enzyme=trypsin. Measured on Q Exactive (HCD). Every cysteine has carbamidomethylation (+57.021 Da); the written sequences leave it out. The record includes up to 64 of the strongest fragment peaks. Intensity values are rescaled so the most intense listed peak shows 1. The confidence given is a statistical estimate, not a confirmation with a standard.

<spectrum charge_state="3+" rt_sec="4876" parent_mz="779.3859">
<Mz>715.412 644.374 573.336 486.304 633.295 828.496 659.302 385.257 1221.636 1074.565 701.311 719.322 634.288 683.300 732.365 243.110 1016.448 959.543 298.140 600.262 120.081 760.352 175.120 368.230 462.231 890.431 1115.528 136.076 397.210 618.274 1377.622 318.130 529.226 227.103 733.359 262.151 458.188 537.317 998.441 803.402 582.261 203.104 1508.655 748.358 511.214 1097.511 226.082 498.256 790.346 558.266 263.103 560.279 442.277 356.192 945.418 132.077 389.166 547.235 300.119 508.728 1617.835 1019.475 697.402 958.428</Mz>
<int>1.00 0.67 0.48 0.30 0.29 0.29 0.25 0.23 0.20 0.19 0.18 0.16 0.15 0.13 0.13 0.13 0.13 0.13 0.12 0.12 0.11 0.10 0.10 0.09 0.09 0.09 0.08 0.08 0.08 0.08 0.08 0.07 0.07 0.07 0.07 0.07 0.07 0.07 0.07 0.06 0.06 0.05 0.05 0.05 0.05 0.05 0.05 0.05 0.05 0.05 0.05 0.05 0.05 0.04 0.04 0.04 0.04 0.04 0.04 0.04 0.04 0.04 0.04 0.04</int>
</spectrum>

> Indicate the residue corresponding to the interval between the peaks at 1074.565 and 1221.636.
Gap: 147.071 | Match: phenylalanine (F) | Residue mass: 147.068

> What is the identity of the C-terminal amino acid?
R (arginine).

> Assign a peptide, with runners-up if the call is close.
TTDASAATPEAVFDMIAASTPLR
Confidence: 99%

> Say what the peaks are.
{"immonium F": 120.081, "y1": 175.120, "b2": 203.104, "internal PE": 227.103, "internal FD": 263.103, "internal PEA": 298.140, "b3-H2O": 300.119, "b3": 318.130, "y3-NH3": 368.230, "y3": 385.257, "b4": 389.166, "internal PEAV": 397.210, "b5-H2O": 458.188, "y4": 486.304, "b6-H2O": 529.226, "b6": 547.235, "y5": 573.336, "b7-H2O": 600.262, "b7": 618.274, "y6": 644.374, "internal PEAVFD": 659.302, "y7-H2O": 697.402, "b8-H2O": 701.311, "y7": 715.412, "b8": 719.322, "y8": 828.496, "b10": 945.418, "y9": 959.543, "b11-H2O": 998.441, "b11": 1016.448, "y10": 1074.565, "b12-H2O": 1097.511, "b12": 1115.528, "y11": 1221.636, "b14": 1377.622, "b15": 1508.655, "y15": 1617.835}

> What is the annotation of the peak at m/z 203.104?
m/z 203.104 is labelled b2, which refers to the first 2 residues (TT), charge 1+.

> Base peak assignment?
m/z 715.412 is identified as y7, representing the last 7 residues (AASTPLR), charge 1+.

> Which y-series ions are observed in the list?
y1, y3, y4, y5, y6, y7, y8, y9, y10, y11 and y15.

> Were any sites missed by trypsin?
There are none.